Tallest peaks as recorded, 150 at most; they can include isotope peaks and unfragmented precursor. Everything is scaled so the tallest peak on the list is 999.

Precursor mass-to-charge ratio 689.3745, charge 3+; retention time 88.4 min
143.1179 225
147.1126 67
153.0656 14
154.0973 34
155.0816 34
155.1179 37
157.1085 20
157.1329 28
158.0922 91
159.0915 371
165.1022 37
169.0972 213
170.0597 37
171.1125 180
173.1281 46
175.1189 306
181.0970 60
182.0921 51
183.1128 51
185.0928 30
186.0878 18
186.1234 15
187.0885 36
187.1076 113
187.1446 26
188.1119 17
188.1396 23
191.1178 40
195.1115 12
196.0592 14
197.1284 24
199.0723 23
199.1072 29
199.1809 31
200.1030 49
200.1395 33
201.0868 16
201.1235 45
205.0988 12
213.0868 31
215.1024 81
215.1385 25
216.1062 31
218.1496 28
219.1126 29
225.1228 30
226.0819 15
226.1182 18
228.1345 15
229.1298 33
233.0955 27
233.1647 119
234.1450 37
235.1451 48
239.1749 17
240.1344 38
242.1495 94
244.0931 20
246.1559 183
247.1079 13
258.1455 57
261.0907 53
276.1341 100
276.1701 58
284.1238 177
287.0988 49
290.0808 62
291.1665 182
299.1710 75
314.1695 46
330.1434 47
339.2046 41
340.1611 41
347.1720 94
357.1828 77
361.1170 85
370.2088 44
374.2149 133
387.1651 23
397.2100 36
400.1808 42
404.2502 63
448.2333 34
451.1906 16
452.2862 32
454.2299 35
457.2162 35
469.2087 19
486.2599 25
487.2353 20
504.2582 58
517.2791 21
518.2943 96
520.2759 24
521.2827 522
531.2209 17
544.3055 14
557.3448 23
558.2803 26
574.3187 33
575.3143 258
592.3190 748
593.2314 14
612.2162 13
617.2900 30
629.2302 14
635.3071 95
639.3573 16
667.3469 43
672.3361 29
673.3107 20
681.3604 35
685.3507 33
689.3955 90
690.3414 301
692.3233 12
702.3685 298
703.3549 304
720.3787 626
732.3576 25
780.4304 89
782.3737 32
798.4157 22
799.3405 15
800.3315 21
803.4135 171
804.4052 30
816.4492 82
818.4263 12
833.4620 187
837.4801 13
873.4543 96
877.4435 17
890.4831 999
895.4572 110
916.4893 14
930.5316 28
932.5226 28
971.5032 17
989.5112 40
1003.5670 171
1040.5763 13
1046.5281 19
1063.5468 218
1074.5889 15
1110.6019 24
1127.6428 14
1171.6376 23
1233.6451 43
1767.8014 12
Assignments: 890.48 = y8; 592.32 = y5; 720.38 = y6; 521.28 = y4; 175.12 = y1; 703.35 = y6-NH3; 143.12 = int IG-CO; 1063.55 = b9; 169.10 = int PA; 833.46 = y7; 246.16 = y2; 171.11 = int IG; 284.12 = int DPA; 1003.57 = y9; 374.21 = y3; 233.16 = a2; 187.11 = int VD-CO; 895.46 = b7; 276.13 = int FQ; 873.45 = y8-NH3; 518.29 = b4; 347.17 = int QAF; 242.15 = int LQ; 158.09 = y1-NH3; 780.43 = b6; 215.10 = int VD; 299.17 = int GLQ; 504.26 = y4-NH3; 276.17 = int FK; 258.15 = int KE; 200.10 = int QA; 370.21 = int GLQA; 1233.65 = b11; 339.20 = int PAIG; 191.12 = int AF-CO; 240.13 = int KE-H2O; 397.21 = int DPAI; 681.36 = b5; 448.23 = b7(2+); 229.13 = y2-NH3; 452.29 = int PAIGL; 213.09 = int DP; 216.11 = int VD+i; 185.09 = int DP-CO; 219.11 = int AF; 520.28 = int KEYV; 157.11 = y1-H2O; 1046.53 = b9-NH3; 188.11 = int VD-CO+i; 877.44 = b7-H2O; 186.12 = b3-H2O(2+)
Best candidate: IFKEYVDPAIGLQAFQAR (99%)
Modifications: none
Formula: C97H148N24O26
Monoisotopic mass: 2065.0997 Da
Precursor mass error: +1.0 ppm
Matched intensity: 62%
Bonds covered: 13 of 17
Stretches of unproven order: I1-E4, P8-A9

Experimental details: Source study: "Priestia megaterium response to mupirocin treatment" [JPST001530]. In terms of species, the sample is from Priestia megaterium NBRC 15308 = ATCC 14581. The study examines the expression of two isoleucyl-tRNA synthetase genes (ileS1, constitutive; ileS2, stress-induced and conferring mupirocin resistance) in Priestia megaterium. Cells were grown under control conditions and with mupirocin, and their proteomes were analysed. Sample conditions: strain: NBRC 15308 (ATCC 14581). The proteins had been digested by trypsin. Instrument of acquisition: Q Exactive.